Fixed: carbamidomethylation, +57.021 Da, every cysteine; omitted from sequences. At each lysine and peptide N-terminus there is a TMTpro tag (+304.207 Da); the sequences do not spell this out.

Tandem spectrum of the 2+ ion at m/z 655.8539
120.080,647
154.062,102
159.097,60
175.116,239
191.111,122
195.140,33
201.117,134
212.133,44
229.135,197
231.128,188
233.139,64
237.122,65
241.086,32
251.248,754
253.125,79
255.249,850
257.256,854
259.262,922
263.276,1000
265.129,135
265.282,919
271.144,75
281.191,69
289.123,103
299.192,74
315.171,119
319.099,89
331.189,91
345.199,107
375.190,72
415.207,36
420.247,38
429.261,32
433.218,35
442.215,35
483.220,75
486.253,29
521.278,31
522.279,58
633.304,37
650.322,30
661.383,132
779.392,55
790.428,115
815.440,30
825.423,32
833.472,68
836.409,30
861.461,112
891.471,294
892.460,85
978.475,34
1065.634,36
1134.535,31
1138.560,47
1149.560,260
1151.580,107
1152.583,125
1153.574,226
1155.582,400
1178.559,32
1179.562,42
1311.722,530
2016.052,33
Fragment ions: y1 (175.116) | y4 (521.278) | y5 (650.322) | y7 (891.471) | b1 (420.247) | b3 (661.383) | b4 (790.428) | b5 (861.461) | y3-NH3 (433.218) | y5-NH3 (633.304) | a5 (833.472) | imm. F (120.080)
Leading candidate: DLQEAFQR (0.90)
PTMs: only the fixed ones
Precursor mass error: -1.4 ppm
Intensity explained: 15%
Backbone bonds with an ion: 5 of 7
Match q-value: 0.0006
Precursor neutral mass: 1309.693 Da
Residues whose order the peaks leave open: L2-Q3, F6-Q7

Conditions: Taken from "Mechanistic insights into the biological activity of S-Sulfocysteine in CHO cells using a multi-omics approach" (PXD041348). Sample species: Cricetulus griseus. Protease: trypsin. The spectra were recorded on timsTOF Pro.